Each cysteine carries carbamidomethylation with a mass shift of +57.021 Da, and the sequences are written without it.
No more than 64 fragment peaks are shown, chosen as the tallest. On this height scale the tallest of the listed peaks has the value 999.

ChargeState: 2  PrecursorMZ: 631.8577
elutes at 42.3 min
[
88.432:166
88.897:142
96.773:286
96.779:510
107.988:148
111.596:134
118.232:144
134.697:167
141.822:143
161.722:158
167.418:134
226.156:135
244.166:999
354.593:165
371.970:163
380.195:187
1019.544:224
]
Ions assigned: 244.166 y2 +PK, 380.195 b3 +ELH, 1019.544 b9, 226.156 y2-H2O
Proposed sequence: ELHVKPSIDPK
P(correct): 0.60
Competing matches: anything else (prob. 0.40)
Neutral mass: 1261.701 Da

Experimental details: Organisms in this study: Escherichia coli and Bacillus subtilis subsp. subtilis 6051-HGW. Conditions of this sample: strain: ATCC 6051; material: cells; medium: Bacillus minimal medium with glucose; treatment: glucose-2-13C labeling; dose: 0% 13C2 glucose (natural abundance). Enzyme used for proteolysis: trypsin. Instrument = Q Exactive Plus; fragmentation = HCD.